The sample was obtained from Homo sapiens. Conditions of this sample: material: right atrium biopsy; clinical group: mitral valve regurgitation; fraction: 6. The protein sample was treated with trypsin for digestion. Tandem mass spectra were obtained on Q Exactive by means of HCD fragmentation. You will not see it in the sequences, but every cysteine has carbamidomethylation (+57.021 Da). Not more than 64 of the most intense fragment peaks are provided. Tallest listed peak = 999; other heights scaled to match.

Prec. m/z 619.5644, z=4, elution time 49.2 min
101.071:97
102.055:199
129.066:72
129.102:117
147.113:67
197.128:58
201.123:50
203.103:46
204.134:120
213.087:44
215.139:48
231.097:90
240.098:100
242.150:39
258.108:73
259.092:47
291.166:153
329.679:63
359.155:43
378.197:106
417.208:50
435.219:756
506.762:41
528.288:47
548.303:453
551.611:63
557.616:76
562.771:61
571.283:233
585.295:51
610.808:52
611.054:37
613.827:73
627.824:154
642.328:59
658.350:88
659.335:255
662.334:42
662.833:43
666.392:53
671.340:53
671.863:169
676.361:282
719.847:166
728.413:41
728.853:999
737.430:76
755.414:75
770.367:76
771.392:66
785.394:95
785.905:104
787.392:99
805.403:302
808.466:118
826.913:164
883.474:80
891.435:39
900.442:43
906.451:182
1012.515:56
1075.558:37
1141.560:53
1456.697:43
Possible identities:
- RENKNLQEEISDLTEQLGSSGK | 99%
Mods: none | Elemental formula: C101H171N31O41 | Theoretical neutral mass: 2474.2249 Da | Mass error: +1.5 ppm | Intensity explained: 86% | Backbone bonds with an ion: 18 of 21 | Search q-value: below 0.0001 | Source protein: Myosin-7 (MYH7, P12883) | Taxon: Homo sapiens | Precursor neutral mass: 2474.228 Da | Order taken from the database: R1-K4
Fragment annotation: 101.071 [imm Q] | 102.055 [imm E] | 129.102 [y1-H2O] | 147.113 [y1] | 197.128 [LT-H2O internal] | 201.123 [IS internal] | 203.103 [TE-CO internal] | 204.134 [y2] | 213.087 [TE-H2O internal] | 215.139 [LT internal] | 231.097 [TE internal] | 240.098 [QE-H2O internal] | 242.150 [LQ internal] | 258.108 [QE internal] | 259.092 [EE internal] | 291.166 [y3] | 329.679 [y7-H2O(2+)] | 359.155 [TEQ internal] | 378.197 [y4] | 417.208 [y5-H2O] | 435.219 [y5] | 506.762 [b8(2+)] | 528.288 [b4] | 548.303 [y6] | 557.616 [b14(3+)] | 562.771 [b9-NH3(2+)] | 571.283 [b9(2+)] | 627.824 [b10(2+)] | 642.328 [b5] | 658.350 [y7-H2O] | 659.335 [y7-NH3] | 662.334 [b11-H2O(2+)] | 662.833 [b11-NH3(2+)] | 671.340 [b11(2+)] | 676.361 [y7] | 719.847 [b12-H2O(2+)] | 728.853 [b12(2+)] | 755.414 [b6] | 785.394 [b13(2+)] | 787.392 [y8-H2O] | 805.403 [y8] | 826.913 [b14-H2O(2+)] | 883.474 [b7] | 891.435 [b15-H2O(2+)] | 900.442 [b15(2+)] | 906.451 [y9] | 1012.515 [b8] | 1141.560 [b9] | 1456.697 [b12]